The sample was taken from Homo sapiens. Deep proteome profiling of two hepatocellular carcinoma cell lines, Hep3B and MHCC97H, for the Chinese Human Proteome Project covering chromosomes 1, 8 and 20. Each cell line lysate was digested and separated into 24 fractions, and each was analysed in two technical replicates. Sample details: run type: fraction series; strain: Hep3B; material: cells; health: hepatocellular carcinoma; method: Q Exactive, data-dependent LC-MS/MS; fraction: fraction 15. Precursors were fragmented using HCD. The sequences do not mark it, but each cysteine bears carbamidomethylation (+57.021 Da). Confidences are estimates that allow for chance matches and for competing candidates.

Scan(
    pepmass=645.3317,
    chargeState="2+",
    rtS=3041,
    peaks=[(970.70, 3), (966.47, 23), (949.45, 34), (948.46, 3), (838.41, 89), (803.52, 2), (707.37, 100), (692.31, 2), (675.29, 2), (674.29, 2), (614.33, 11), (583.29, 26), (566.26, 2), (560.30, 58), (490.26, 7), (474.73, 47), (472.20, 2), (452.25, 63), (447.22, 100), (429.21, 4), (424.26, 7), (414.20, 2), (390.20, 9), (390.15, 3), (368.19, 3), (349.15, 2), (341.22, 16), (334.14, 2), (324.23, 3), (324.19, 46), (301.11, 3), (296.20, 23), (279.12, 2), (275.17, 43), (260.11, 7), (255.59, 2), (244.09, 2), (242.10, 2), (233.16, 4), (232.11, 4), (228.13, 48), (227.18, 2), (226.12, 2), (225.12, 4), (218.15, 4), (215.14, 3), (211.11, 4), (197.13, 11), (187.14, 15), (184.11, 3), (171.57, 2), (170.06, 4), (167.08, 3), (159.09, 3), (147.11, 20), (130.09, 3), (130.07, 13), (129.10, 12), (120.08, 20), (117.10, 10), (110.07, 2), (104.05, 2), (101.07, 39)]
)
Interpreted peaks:
147.11  y1 +K
218.15  y2 +A
275.17  y3 +G
390.20  y4 +D
447.22  y5 +G
560.30  y6 +I
707.37  y7 +F
838.41  y8 +M
966.47  y9 +Q
225.12  b2 +[-17.0265]-QL
324.19  b3 +V
452.25  b4 +Q
583.29  b5 +M
129.10  y1-H2O
130.09  y1-NH3
429.21  y5-H2O
948.46  y9-H2O
949.45  y9-NH3
474.73  y9-H2O(2+)
197.13  a2
296.20  a3
424.26  a4
228.13  internal-VQ
232.11  internal-QM-CO
244.09  internal-DGA
260.11  internal-QM
279.12  internal-MF
301.11  internal-GDGA
341.22  internal-LVQ
101.07  imm(Q)
104.05  imm(M)
120.08  imm(F)
Interpretation: [-17.0265]-QLVQMFIGDGAK, probability 99%
Mods: cyclisation to pyroglutamate on the N-terminus; Precursor mass error: +0.2 ppm; Bond coverage: 10 of 11; From protein: 26S proteasome regulatory subunit 6A (PSMC3, P17980); Protein positions: 255-266; Neutral mass: 1288.649 Da